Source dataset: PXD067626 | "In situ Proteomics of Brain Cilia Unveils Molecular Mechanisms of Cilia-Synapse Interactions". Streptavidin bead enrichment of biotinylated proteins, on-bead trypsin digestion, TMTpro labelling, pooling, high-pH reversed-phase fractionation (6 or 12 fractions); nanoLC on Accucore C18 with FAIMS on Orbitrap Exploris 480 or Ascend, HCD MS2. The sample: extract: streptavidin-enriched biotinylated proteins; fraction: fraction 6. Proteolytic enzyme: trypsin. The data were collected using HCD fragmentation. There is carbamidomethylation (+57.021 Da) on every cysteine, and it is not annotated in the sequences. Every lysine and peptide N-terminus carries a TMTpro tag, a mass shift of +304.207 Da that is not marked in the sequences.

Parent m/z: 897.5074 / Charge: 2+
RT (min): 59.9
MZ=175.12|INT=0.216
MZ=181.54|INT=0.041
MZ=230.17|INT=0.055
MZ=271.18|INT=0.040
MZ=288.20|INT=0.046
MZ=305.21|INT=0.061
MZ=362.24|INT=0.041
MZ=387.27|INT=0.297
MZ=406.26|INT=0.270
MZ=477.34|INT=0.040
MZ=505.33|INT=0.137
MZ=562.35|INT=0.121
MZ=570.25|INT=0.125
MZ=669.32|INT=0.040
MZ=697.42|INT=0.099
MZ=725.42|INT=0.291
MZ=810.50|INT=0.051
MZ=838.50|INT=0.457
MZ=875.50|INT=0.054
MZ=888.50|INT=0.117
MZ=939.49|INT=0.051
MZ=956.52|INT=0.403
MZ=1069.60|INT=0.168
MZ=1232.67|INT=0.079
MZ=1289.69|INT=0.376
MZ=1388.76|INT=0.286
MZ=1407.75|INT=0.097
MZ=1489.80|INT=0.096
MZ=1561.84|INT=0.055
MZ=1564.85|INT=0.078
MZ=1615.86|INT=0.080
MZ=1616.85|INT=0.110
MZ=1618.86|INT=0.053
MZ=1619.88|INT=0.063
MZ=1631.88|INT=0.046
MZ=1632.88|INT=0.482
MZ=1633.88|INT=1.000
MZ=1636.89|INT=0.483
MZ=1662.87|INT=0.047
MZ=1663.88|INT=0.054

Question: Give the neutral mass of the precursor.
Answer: Subtract 1.00728 from the m/z and multiply the result by 2: 1793.000 Da.

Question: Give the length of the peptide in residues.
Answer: 13 amino acid residues.

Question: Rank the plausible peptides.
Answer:
1. TVGYLPTQQDVLR [0.99]

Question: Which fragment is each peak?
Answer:
175.12	y1
288.20	y2
387.27	y3
956.52	y8
1069.60	y9
1232.67	y10
1289.69	y11
1388.76	y12
406.26	b1
505.33	b2
562.35	b3
725.42	b4
838.50	b5
1407.75	b10
271.18	y2-NH3
939.49	y8-NH3
477.34	a2
697.42	a4
810.50	a5
888.50	prec-H2O²⁺
570.25	internal-PTQQD
669.32	internal-PTQQDV
305.21	cleaved tag

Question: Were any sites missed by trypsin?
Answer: The peptide contains none.